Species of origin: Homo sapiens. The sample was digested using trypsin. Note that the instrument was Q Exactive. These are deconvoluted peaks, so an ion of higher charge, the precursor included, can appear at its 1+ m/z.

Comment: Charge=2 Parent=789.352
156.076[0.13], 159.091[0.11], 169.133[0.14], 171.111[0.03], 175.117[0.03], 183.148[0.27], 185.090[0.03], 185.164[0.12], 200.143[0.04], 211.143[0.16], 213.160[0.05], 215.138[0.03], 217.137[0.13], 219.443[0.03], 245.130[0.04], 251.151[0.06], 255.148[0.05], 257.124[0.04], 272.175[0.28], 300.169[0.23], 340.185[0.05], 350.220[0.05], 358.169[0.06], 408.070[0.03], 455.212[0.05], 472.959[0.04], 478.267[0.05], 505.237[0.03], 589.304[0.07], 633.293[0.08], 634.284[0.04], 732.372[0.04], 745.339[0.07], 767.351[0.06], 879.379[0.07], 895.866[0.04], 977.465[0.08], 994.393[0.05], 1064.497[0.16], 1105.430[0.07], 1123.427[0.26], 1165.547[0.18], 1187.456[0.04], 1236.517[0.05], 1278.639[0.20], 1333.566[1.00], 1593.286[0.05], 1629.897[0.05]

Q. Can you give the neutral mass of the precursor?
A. Take the m/z, subtract 1.00728, multiply what remains by 2, and you get 1576.689 Da.

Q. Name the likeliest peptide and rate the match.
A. IMPLEDMNEFTTH (0.99)

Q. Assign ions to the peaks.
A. {"156.076": "y1", "217.137": "a2", "245.130": "b2", "257.124": "y2", "340.185": "int PLE", "358.169": "y3", "455.212": "int PLED", "505.237": "y4", "634.284": "y5", "879.379": "y7", "994.393": "y8", "1105.430": "y9-H2O", "1123.427": "y9", "1236.517": "y10", "1333.566": "y11"}

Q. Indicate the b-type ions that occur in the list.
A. b2.

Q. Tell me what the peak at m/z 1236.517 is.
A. For m/z 1236.517, the assignment is y10: the last 10 residues (LEDMNEFTTH), charge 1+.

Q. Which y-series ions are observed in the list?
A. y1, y2, y3, y4, y5, y7, y8, y9, y10 and y11.